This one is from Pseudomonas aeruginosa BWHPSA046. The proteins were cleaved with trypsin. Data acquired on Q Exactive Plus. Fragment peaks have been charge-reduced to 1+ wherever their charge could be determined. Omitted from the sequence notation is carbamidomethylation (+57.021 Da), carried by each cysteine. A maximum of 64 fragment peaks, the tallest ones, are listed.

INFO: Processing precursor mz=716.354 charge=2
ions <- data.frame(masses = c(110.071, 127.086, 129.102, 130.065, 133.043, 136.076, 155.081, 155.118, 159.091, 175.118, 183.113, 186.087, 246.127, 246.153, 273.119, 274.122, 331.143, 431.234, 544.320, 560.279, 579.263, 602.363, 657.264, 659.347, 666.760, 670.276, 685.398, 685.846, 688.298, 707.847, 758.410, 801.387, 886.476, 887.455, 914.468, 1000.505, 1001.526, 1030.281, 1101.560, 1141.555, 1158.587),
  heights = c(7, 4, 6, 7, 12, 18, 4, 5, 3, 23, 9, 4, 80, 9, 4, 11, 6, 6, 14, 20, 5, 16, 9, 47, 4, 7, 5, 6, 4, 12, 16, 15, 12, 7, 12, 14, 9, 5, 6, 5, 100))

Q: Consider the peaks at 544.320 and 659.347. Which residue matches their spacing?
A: It works out to 115.027, which fits aspartate (D) (residue mass 115.027).

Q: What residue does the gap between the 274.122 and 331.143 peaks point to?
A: The residue mass of glycine (G) is 57.021, which matches the gap of 57.021.

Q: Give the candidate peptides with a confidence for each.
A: CIGTNQVDLNAAR - secure, 99%

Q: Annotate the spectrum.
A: 133.043 = a1, 175.118 = y1, 186.087 = internal-NA, 246.127 = a2, 246.153 = y2, 273.119 = internal-GTN, 274.122 = b2, 331.143 = b3, 431.234 = y4, 544.320 = y5, 657.264 = b6-17, 659.347 = y6, 707.847 = precursor-17^2, 758.410 = y7, 886.476 = y8, 1000.505 = y9, 1101.560 = y10, 1141.555 = y11-17, 1158.587 = y11

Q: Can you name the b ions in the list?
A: b2 and b3.

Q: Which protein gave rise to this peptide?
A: D-3-phosphoglycerate dehydrogenase (serA, A0A077JKG5), residues 83 to 95.